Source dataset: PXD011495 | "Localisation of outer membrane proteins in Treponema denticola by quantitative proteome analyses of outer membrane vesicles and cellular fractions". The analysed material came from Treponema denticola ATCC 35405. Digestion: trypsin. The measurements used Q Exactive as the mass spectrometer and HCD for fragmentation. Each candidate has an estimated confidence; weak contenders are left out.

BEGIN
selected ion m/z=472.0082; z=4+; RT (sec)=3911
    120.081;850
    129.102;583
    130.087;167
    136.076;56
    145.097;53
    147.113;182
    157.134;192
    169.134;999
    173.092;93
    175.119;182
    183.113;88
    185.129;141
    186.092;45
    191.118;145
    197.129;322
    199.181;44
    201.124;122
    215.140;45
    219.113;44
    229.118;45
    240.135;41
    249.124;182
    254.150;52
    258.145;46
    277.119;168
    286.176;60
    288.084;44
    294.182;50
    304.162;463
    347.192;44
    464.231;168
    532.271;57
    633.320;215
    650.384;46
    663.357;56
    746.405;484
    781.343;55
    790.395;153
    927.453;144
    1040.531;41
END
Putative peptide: LAFEVTALIHGKEEAEK
Estimated probability: 90%
Chemical formula: C85H137N21O27; Calculated monoisotopic mass: 1883.9993 Da; Mass error: +2.3 ppm; Backbone bonds with an ion: 7 of 16; Organism: Treponema denticola; Measured neutral mass: 1884.004 Da; Order not shown by the fragments: L1-A2, F3-V5, T6-L8, G11-E14, A15-E16
Fragment annotation: [(147.113, "y1"), (347.192, "y3"), (790.395, "y7"), (927.453, "y8"), (464.231, "y8++"), (1040.531, "y9"), (663.357, "y12++"), (185.129, "b2"), (129.102, "y1-H2O"), (130.087, "y1-NH3"), (258.145, "y2-H2O"), (157.134, "a2"), (286.176, "int TAL"), (120.081, "immonium F")]